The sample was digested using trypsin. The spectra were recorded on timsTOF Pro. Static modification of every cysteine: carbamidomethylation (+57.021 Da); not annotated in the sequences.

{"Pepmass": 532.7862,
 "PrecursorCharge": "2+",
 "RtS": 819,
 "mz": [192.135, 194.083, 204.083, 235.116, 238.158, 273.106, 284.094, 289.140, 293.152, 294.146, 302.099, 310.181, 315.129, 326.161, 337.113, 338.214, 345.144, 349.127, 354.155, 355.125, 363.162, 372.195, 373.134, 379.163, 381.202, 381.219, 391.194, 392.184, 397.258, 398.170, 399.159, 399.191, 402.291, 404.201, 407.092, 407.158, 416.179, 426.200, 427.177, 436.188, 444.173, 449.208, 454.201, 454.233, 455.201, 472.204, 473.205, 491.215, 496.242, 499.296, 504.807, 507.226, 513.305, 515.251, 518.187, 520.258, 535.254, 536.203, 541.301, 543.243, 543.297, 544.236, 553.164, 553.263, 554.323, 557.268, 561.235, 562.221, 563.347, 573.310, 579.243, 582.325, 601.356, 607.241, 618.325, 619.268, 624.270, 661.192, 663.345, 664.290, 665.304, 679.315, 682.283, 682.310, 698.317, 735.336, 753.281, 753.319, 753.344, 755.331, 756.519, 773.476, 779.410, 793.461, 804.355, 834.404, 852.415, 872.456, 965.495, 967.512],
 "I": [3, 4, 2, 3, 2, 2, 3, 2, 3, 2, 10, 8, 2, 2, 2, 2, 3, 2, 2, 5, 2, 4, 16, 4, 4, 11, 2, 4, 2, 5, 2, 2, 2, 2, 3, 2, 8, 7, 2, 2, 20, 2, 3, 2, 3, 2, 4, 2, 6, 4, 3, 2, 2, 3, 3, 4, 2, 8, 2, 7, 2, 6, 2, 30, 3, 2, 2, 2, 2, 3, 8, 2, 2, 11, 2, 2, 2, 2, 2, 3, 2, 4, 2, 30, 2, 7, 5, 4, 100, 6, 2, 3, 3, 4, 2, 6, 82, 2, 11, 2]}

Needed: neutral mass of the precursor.
Result 1063.558 Da; calc: (m/z − 1.00728) × 2.

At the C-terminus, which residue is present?
K, lysine.

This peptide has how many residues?
The peptide is 10 residues long.

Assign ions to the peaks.
310.181 y2 +YK | 381.219 y3 +A | 496.242 y4 +D | 553.263 y5 +G | 682.310 y6 +E | 753.344 y7 +A | 852.415 y8 +V | 965.495 y9 +L | 293.152 y2-NH3 | 535.254 y5-H2O | 664.290 y6-H2O | 735.336 y7-H2O | 834.404 y8-H2O | 302.099 internal-EGD | 373.134 internal-AEGD | 407.158 internal-GDAY

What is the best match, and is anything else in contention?
VLVAEGDAYK
Probability: 0.99

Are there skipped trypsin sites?
None present.

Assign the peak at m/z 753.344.
m/z 753.344 is due to y7, that is, the last 7 residues (AEGDAYK), charge 1+.